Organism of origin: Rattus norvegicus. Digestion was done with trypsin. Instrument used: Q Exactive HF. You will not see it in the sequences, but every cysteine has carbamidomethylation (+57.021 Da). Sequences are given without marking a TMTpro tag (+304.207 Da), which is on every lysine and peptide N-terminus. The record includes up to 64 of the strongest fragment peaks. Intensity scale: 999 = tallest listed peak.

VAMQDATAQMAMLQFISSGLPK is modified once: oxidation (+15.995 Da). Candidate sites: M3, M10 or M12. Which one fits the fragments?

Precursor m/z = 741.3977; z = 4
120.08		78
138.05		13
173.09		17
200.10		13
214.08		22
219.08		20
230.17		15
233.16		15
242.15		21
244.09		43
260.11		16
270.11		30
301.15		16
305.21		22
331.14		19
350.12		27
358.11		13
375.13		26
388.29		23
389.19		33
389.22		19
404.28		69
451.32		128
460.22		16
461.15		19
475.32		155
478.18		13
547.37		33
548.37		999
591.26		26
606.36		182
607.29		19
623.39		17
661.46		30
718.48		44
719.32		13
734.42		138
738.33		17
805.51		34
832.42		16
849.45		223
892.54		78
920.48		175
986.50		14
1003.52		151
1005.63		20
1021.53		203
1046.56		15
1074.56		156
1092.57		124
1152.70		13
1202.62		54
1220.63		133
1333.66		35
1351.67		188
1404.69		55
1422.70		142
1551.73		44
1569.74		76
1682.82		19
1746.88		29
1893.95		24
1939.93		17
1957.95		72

M12 carries the modification: VAMQDATAQMAM(+15.99)LQFISSGLPK. What is seen for b10 at 1351.67 and b11 at 1422.70 fits M12 and does not fit M10. Modification at M12 explains b5 at 849.45, b7 at 1021.53 and b10 at 1351.67; modification at M3 does not.

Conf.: 98%
Fragment assignments:
y2 548.37
b5 849.45
b7 1021.53
b10 1351.67
b3 606.36
b6 920.48
b8-H2O 1074.56
b2 475.32
b7-H2O 1003.52
b11 1422.70
b4 734.42
b9 1220.63
y1 451.32
b8 1092.57
imm(F) 120.08
y6 892.54
b12 1569.74
b15 1957.95
b1 404.28
b11-H2O 1404.69
b9-H2O 1202.62
y4 718.48
b12-H2O 1551.73
int. QD 244.09
b10-H2O 1333.66
y5 805.51
int. M(+15.99)LQ 389.19
y3 661.46
b14-CH4SO 1746.88
int. MAM(+15.99) 350.12
int. MQD 375.13
b15-CH4SO 1893.95
cleaved tag 305.21
int. LQ 242.15
int. AM(+15.99) 219.08
y7 1005.63
int. AMQ 331.14
b13 1682.82
int. LQF 389.22
int. AT 173.09
b15-H2O 1939.93
int. AM(+15.99)LQ 460.22
int. TAQ 301.15
b5-NH3 832.42
int. MQ 260.11
y8 1152.70
int. QMAM(+15.99) 478.18
int. AQ 200.10